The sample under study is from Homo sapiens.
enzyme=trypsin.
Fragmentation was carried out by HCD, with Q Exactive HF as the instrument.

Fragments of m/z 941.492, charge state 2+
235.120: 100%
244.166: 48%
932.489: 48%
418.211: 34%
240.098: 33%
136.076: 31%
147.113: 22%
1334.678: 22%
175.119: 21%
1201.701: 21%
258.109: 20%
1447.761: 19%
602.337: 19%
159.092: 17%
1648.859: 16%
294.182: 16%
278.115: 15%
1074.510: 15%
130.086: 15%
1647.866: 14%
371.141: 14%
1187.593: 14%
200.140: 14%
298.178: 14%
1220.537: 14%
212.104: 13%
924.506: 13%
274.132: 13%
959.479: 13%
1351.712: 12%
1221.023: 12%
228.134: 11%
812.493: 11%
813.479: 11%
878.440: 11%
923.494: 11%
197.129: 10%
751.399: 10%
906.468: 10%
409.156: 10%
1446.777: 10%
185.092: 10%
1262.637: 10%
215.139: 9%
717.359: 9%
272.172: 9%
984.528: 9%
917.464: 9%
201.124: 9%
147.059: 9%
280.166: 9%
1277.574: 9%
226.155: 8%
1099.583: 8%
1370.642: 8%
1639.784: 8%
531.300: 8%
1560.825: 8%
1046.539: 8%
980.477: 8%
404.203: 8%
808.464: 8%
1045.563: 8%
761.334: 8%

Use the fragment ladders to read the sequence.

The precursor is at m/z 941.492, its charge is 2+, and its neutral mass is 1880.969 Da.

Take water plus a proton (19.018) as the start and read the y series from the C-terminus:
y1 147.113: +128.095 = K
y2 244.166: +97.053 = P
y? 418.211: +174.045 = a gap consistent with S + S
y? 531.300: +113.089 = L/I
y? 602.337: +71.037 = A
y? 717.359: +115.022 = D
y? 959.479: +242.120 = a gap, perhaps E + L/I, or K + N, or N + Q
y? 1074.510: +115.031 = D
y? 1187.593: +113.083 = L/I
y? 1334.678: +147.085 = F
y? 1447.761: +113.083 = L/I
y? 1560.825: +113.064 = L/I
y? 1647.866: +87.041 = S
How far from the last y ion to MH+? 234.11 = a gap, perhaps A + Y, or F + S, or H + P

The b ladder begins at 1.007 (a proton) and is read from the N-terminus:
b2 235.120: +234.113 = a gap, perhaps A + Y, or F + S, or H + P
b? 808.464: +573.344 = an open gap
b? 923.494: +115.030 = D

These steps get as far as [gap 234.113]SLLFLD[gap 242.120]DAL[gap 174.045]PK, leaving the gaps open. Any L could be I.

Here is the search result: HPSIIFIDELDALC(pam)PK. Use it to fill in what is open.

234.113 Da is HP, whose residues add up to 234.112.
242.120 Da is EL, whose residues add up to 242.127.
174.045 Da is C(pam), whose residues add up to 174.046.
Its calculated mass is 1880.971 Da, and the precursor gives 1880.969.

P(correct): 0.90
Annotated peaks: y1-NH3 (130.086), y1 (147.113), int. PS (185.092), int. SI (201.124), y2-H2O (226.155), b2 (235.120), y2 (244.166), int. PSI-H2O (280.166), int. PSI (298.178), y3 (418.211), y4 (531.300), y5 (602.337), y6 (717.359), b7 (808.464), b8 (923.494), precursor-H2O 2+ (932.489), y8 (959.479), y9 (1074.510), y10 (1187.593), b11-H2O (1262.637), y11 (1334.678), b12 (1351.712), b13-H2O (1446.777), y12 (1447.761), y13 (1560.825), y14 (1647.866), y14 M+1 (1648.859)